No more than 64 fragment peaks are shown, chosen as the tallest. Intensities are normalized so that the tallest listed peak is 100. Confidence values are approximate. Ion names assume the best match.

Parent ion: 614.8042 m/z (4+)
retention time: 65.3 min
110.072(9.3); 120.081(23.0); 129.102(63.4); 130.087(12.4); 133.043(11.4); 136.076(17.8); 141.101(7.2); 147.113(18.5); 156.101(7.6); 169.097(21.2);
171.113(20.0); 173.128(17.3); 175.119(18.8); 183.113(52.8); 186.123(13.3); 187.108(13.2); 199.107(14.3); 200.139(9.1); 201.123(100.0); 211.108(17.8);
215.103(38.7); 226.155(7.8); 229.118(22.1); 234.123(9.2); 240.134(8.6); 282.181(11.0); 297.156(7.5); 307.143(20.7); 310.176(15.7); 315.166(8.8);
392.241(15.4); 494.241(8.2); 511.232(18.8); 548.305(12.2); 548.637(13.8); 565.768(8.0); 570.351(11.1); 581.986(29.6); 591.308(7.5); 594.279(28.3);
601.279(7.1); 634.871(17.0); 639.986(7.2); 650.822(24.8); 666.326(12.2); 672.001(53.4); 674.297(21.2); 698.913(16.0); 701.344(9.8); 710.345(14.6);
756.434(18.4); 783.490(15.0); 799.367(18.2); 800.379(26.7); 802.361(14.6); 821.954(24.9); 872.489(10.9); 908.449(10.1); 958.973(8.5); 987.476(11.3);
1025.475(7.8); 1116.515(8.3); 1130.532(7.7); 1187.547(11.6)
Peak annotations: {"y1": 147.113, "y2": 307.143, "y4": 511.232, "y5": 674.297, "y6": 802.361, "y7": 987.476, "y7++": 494.241, "y8": 1116.515, "y9": 1187.547, "y9++": 594.279, "y10++": 650.822, "y14++": 908.449, "y15++": 958.973, "y16+++": 672.001, "y17+++": 710.345, "b2": 229.118, "y1-H2O": 129.102, "y1-NH3": 130.087, "b2-H2O": 211.108, "b3-H2O": 310.176, "b9-H2O": 1025.475, "a2": 201.123, "int PT-CO": 171.113, "int VD-CO": 187.108, "int PT": 199.107, "int VD": 215.103, "int EK[Carbamidomethyl]-H2O": 297.156, "int EK[Carbamidomethyl]": 315.166, "int PTKC[Carbamidomethyl]N": 601.279, "imm F": 120.081, "imm C(cam)": 133.043, "imm Y": 136.076}
Top candidate: EVVDPTKC[Carbamidomethyl]NLLAEK[Carbamidomethyl]QYGFC[Carbamidomethyl]K
ID confidence: good
Theoretical neutral mass: 2455.1876 Da
Precursor mass error: +0.1 ppm
Cleavages seen: 14 of 19
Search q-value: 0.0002
Source protein: Alpha-2-HS-glycoprotein (AHSG, P12763)
Protein positions: 212-231
Order not fixed by the main ion series: E1-V2, K7-L10, G17-F18

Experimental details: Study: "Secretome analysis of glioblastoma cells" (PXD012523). Organism of origin: Homo sapiens. Recorded for this sample: strain: LN308 glioblastoma cell line; material: conditioned medium (secretome); medium: serum-free DMEM; extract: ethanol-precipitated proteins, tryptic digest. The proteins had been digested by trypsin. Run on Q Exactive, fragmented with HCD.